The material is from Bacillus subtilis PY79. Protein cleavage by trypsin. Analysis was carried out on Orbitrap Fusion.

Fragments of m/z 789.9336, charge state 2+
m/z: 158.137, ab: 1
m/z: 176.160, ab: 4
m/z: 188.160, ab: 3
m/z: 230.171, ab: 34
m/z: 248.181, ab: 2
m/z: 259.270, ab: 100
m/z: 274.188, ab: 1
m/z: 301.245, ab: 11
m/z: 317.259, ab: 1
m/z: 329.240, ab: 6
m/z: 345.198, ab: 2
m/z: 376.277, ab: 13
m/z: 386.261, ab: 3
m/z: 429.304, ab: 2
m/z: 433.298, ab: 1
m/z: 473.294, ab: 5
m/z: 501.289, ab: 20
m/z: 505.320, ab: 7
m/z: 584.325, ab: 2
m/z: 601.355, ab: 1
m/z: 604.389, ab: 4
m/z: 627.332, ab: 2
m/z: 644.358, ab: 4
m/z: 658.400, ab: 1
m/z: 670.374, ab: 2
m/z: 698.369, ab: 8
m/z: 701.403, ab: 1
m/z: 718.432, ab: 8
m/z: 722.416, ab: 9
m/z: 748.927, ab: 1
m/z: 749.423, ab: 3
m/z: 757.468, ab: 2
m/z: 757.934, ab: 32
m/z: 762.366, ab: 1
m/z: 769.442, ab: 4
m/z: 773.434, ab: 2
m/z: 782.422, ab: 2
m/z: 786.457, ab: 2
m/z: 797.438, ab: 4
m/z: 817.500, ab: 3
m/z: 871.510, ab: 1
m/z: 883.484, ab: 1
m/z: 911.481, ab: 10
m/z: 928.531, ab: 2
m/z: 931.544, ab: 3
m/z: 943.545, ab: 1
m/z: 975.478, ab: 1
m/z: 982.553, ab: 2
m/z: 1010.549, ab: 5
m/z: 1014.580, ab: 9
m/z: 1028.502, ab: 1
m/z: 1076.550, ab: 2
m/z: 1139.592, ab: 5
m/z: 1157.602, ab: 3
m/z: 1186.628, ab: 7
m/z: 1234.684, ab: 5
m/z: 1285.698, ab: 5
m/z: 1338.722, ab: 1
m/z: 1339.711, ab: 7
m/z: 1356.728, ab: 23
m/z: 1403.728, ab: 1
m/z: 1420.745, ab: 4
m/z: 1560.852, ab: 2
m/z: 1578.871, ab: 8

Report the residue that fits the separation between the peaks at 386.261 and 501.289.
The interval measures 115.028 and matches aspartate (D), residue mass 115.027.

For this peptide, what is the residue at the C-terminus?
K (lysine).

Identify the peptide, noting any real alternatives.
(+229.16)-VGDM(+15.99)NVNVEK(+229.16) (confidence 99%)

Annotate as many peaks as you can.
376.277 y1
505.320 y2
604.389 y3
718.432 y4
817.500 y5
931.544 y6
329.240 b1
386.261 b2
501.289 b3
762.366 b5
975.478 b7
701.403 y4-NH3
1014.580 y7-CH4SO
1186.628 y9-CH4SO
584.325 b4-CH4SO
698.369 b5-CH4SO
797.438 b6-CH4SO
911.481 b7-CH4SO
1010.549 b8-CH4SO
1139.592 b9-CH4SO
301.245 a1
473.294 a3
757.934 p-CH4SO²⁺
230.171 tag ion

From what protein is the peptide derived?
Uncharacterized ABC transporter substrate-binding lipoprotein YvrC (yvrC, O34805), residues 99 to 108.